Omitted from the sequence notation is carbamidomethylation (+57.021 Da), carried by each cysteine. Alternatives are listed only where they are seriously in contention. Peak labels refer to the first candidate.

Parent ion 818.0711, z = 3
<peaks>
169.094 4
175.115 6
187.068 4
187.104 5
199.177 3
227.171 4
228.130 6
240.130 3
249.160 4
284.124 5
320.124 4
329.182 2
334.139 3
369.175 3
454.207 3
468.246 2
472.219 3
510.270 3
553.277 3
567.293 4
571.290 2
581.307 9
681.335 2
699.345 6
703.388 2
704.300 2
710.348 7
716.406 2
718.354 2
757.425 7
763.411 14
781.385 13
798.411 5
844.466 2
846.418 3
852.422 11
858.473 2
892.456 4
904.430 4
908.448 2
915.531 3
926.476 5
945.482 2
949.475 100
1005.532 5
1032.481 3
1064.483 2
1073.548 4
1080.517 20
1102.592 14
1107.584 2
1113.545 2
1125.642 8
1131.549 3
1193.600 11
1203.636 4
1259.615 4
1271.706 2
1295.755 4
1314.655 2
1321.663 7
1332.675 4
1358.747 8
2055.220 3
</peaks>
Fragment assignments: 510.27 y4 | 581.31 y5 | 710.35 y6 | 781.39 y7 | 852.42 y8 | 949.48 y9 | 1080.52 y10 | 1193.60 y11 | 1321.66 y12 | 334.14 b3 | 704.30 b6 | 904.43 b8 | 1032.48 b9 | 1131.55 b10 | 1259.62 b11 | 1113.55 b10-H2O | 329.18 internal TVQ | 369.18 internal PAAE | 472.22 internal PSWT | 571.29 internal PSWTV | 699.35 internal PSWTVQ
Match: GEFPSWTVQVQIMPAAEAATYR - very strong, 99%
Chemical formula: C111H166N28O33S | Share of listed intensity explained: 55% | Bonds covered: 13 of 21 | Species: Streptomyces rimosus | Measured neutral mass: 2451.191 Da

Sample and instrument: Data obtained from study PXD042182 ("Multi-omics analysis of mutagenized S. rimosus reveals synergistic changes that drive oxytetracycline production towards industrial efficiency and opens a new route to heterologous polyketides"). Sample origin: Streptomyces rimosus subsp. rimosus. Digestion: trypsin. The instrument used was Q Exactive HF. Peaks come from MaxQuant's processed lists, in which most multiply charged fragments are given as 1+.